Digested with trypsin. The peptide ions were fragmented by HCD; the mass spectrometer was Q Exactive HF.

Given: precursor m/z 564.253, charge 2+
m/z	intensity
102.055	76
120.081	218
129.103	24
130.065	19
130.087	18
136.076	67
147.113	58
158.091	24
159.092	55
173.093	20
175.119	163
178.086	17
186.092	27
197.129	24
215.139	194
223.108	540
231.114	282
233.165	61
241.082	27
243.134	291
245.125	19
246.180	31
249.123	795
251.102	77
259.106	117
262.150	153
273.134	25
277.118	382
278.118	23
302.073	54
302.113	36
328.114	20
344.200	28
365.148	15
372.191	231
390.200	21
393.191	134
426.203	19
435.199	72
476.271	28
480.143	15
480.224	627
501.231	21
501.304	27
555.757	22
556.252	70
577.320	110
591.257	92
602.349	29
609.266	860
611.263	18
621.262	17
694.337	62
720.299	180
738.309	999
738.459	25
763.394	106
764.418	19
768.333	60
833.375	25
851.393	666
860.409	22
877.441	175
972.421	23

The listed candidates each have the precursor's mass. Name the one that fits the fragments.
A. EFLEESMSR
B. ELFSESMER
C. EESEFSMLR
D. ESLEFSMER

EFLEESMSR, candidate A.

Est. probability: 0.99
Peak assignments: 102.055 a1; 120.081 imm(F); 158.091 y1-17; 175.119 y1; 215.139 int. LE-28; 243.134 int. LE; 245.125 y2-17; 249.123 a2; 259.106 b2-18; 262.150 y2; 277.118 b2; 372.191 b3-18; 390.200 b3; 393.191 y3; 426.203 y7^2+; 480.224 y4; 501.231 b4-18; 591.257 y5-18; 609.266 y5; 720.299 y6-18; 738.309 y6; 833.375 y7-18; 851.393 y7